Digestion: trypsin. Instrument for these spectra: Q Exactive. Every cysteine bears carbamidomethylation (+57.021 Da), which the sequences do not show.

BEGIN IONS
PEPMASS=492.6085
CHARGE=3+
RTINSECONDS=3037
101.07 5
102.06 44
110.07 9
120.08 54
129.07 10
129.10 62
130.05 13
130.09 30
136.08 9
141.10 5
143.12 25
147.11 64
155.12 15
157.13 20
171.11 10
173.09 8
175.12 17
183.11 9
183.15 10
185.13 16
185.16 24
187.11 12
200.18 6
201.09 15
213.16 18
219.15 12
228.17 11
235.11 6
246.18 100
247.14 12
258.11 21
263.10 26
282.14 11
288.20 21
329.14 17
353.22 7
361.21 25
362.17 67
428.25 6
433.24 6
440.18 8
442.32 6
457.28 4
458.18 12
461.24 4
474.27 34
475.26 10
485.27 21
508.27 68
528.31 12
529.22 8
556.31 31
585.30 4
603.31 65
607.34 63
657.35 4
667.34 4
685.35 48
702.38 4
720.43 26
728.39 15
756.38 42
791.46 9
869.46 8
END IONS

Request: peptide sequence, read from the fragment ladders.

The 3+ precursor ion, m/z 492.6085, has neutral mass 1474.804 Da.

y series, C-terminal end first, starting from the mass of water plus a proton (19.018):
y1 147.11: +128.09 = K
y2 246.18: +99.07 = V
y3 361.21: +115.03 = D
y4 508.27: +147.06 = F
y5 607.34: +99.07 = V
y6 720.43: +113.09 = L/I
y7 791.46: +71.03 = A
Beyond the last y ion, up to the whole peptide (MH+): 684.35 = a gap (residues unknown)

b ions, from the N-terminus, starting at a proton (1.007):
b2 228.17: +227.16 = perhaps K + V (order unknown)
b4 428.25: +200.08 = perhaps A + E (order unknown)
b5 485.27: +57.02 = G
b6 556.31: +71.04 = A
b7 685.35: +129.04 = E
b8 756.38: +71.03 = A
b9 869.46: +113.08 = L/I

Result: {227.16}{200.08}GAEALVFDVK, incomplete where a mass is shown. Any L could be I.

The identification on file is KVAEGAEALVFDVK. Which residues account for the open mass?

Gap 227.16 -> KV (227.163)
Gap 200.08 -> AE (200.080)
The peptide's calculated mass is 1474.803 Da.

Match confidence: near certain
Fragment matches: 147.11 = y1+ | 246.18 = y2+ | 361.21 = y3+ | 508.27 = y4+ | 607.34 = y5+ | 720.43 = y6+ | 791.46 = y7+ | 228.17 = b2+ | 428.25 = b4+ | 485.27 = b5+ | 556.31 = b6+ | 685.35 = b7+ | 756.38 = b8+ | 869.46 = b9+ | 129.10 = y1-H2O+ | 130.09 = y1-NH3+ | 141.10 = b3-H2O++ | 667.34 = b7-H2O+ | 200.18 = a2+ | 457.28 = a5+ | 528.31 = a6+ | 657.35 = a7+ | 728.39 = a8+ | 101.07 = int. GA-CO | 129.07 = int. GA | 143.12 = int. VA-CO | 157.13 = int. AL-CO | 171.11 = int. VA | 173.09 = int. AE-CO | 185.13 = int. AL | 185.16 = int. LV-CO | 201.09 = int. AE | 213.16 = int. LV | 219.15 = int. VF-CO | 235.11 = int. FD-CO | 247.14 = int. VF | 258.11 = int. AEG | 263.10 = int. FD | 329.14 = int. AEGA | 362.17 = int. VFD | 461.24 = int. VFDV | 102.06 = immonium E | 120.08 = immonium F